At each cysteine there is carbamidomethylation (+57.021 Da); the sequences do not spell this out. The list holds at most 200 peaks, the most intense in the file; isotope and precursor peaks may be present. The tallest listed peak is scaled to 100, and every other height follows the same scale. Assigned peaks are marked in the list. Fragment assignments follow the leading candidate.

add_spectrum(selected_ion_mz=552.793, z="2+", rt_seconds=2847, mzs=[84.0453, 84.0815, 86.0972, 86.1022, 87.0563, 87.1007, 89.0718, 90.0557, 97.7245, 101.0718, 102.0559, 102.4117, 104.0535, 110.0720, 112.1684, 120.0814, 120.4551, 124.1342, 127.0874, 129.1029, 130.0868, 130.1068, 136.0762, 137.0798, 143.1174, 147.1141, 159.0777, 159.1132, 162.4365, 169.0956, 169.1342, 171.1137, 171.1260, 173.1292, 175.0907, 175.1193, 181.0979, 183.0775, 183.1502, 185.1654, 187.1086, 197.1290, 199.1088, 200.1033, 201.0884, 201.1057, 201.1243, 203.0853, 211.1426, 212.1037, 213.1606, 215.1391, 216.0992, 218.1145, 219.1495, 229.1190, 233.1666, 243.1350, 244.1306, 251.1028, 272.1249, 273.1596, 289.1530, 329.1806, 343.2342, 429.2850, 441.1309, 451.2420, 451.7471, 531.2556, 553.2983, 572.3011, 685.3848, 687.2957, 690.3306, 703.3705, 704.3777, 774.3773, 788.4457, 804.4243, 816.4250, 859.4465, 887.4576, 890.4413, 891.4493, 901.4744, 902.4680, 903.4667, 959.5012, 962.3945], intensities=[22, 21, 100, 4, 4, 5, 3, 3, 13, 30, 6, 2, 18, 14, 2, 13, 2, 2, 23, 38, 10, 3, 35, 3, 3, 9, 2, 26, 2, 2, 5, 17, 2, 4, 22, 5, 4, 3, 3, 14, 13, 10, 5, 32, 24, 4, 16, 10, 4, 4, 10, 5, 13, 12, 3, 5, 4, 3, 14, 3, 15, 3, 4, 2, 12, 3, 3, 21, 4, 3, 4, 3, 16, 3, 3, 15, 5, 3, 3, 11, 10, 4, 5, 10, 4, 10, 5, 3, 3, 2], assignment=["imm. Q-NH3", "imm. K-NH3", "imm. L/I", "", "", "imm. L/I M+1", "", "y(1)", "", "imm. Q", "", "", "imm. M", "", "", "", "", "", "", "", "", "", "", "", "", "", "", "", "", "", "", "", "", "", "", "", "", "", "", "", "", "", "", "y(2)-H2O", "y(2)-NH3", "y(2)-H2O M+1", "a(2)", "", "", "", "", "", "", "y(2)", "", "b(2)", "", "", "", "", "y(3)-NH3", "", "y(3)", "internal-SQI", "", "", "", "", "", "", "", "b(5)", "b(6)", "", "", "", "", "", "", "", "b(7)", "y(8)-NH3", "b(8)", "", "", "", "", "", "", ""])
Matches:
#1 IDKSQIMAQA	moderate, 80%
#2 another sequence or form	very weak, 20%
Measured neutral mass: 1103.571 Da

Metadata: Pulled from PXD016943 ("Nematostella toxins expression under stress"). The biological material was derived from Nematostella vectensis. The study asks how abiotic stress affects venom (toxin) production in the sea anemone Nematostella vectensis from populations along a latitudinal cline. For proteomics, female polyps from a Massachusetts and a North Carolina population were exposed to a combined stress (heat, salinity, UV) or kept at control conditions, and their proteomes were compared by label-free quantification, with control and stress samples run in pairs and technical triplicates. Experimental condition: material: whole polyps (3 females pooled); strain: North Carolina population; treatment: control (20 °C, normal conditions). The peptides come from proteins digested with trypsin. Mass spectrometer: Q Exactive. Fragmentation method: HCD.